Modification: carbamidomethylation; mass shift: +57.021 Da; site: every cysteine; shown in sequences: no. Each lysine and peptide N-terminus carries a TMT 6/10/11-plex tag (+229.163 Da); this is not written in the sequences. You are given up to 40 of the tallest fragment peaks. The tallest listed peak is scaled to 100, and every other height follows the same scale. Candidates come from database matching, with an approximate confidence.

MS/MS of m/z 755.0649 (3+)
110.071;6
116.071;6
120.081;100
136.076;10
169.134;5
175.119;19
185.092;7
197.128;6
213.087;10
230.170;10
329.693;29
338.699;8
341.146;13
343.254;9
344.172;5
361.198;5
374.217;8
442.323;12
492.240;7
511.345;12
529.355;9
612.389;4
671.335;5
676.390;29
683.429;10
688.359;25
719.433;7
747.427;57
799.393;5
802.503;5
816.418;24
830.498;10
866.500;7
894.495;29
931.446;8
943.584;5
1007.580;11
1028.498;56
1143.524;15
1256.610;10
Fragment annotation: 175.12 y1 +R, 361.20 y2 +W, 492.24 y3 +M, 688.36 y5 +PV, 816.42 y6 +Q, 931.45 y7 +D, 1028.50 y8 +P, 1143.52 y9 +D, 1256.61 y10 +I, 343.25 b1 +L, 442.32 b2 +V, 529.36 b3 +S, 676.39 b4 +M[+15.9949], 747.43 b5 +A, 894.50 b6 +F, 1007.58 b7 +L, 344.17 y2-NH3, 671.34 y5-NH3, 799.39 y6-NH3, 511.35 b3-H2O, 612.39 b4-CH4SO, 683.43 b5-CH4SO, 830.50 b6-CH4SO, 943.58 b7-CH4SO, 719.43 a5, 866.50 a6, 169.13 int(PV-CO), 185.09 int(DP-CO), 197.13 int(PV), 213.09 int(DP), 341.15 int(PDQ), 120.08 imm. F, 230.17 whole tag
Candidate sequences:
  LVSM[+15.9949]AFLIDPDQPVMWR: firm, 99%
Elemental formula: C101[13C]4H164N23[15N]O27S2
Error: -0.7 ppm
Order not shown by the fragments: P13-V14

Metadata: The analysed material came from Synechococcus elongatus PCC 7942 = FACHB-805. Recorded for this sample: strain: PCC 7942; time: dawn; extract: soluble supernatant fraction. Peptides were produced with trypsin as the protease. Spectra from Orbitrap Fusion Lumos, fragmentation method HCD.